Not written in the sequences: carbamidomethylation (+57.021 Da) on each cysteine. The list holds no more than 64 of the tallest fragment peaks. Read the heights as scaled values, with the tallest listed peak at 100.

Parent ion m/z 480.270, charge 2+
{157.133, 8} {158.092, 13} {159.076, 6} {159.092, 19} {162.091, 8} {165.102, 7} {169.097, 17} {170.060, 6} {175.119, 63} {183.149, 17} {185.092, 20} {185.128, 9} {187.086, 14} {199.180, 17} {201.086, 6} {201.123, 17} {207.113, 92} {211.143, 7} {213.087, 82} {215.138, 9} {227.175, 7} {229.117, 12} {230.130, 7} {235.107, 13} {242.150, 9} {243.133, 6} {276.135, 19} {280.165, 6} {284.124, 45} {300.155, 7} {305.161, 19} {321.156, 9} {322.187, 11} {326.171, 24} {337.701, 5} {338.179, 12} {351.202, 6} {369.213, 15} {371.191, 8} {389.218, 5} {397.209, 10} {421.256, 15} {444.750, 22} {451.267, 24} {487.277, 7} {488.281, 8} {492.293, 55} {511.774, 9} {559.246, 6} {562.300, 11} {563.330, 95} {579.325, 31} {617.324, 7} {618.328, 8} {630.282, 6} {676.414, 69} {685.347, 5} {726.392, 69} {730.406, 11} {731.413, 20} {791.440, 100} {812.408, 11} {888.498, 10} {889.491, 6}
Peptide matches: {"APDLAAVFR": "99%"}
Modified residues: none
Chemical formula: C44H70N12O12
Backbone bonds with an ion: 8 of 8
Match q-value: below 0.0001
Source protein: Membrane protein, putative (SPO0528, Q5LW15)
Position in protein: 96-104
Species: Ruegeria pomeroyi
Observed mass: 958.525 Da
Labelled peaks:
y1: 175.12
y2: 322.19
y3: 421.26
y4: 492.29
y5: 563.33
y6: 676.41
y7: 791.44
y8: 888.50
y8²⁺: 444.75
b2: 169.10
b3: 284.12
b4: 397.21
y1-NH3: 158.09
y2-NH3: 305.16
a4: 369.21
int LA-CO: 157.13
int PD-CO: 185.09
int LA: 185.13
int DL-CO: 201.12
int PD: 213.09
int DL: 229.12
int AAV: 242.15
int DLA: 300.16
int PDL: 326.17
int DLAA: 371.19
int AAVF: 389.22

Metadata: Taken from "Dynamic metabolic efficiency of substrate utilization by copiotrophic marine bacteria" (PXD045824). The study covers Alteromonas macleodii and Ruegeria pomeroyi DSS-3. Conditions of this sample: strain: DSS-3; material: cells; medium: glucose + acetate. Proteins were subjected to digestion with trypsin. Spectra were acquired on Orbitrap Fusion.